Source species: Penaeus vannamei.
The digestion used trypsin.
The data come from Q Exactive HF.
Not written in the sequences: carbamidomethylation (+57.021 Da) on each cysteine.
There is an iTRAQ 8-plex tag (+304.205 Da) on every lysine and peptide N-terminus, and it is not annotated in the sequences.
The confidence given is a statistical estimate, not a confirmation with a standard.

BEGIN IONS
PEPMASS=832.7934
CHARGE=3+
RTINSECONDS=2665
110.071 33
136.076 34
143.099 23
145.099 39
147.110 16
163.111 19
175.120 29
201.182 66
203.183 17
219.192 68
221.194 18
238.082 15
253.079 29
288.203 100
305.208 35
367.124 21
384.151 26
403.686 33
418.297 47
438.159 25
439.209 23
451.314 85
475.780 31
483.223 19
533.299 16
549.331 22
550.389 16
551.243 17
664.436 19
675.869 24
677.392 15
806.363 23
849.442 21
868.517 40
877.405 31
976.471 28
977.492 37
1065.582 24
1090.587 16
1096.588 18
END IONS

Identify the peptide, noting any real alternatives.
LMQGDQILEVN(+0.98)DKDLR (high)

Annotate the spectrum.
288.203,y_2
418.297,b_1
977.492,b_6
475.780,y_5²⁺
175.120,y_1
1065.582,y_6
549.331,b_2
849.442,b_5
1096.588,b_14-NH3²⁺
1090.587,b_7
533.299,y_6²⁺
677.392,b_3

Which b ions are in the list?
b1, b2, b3, b5, b6 and b7.

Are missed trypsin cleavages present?
It contains 1, located after K13.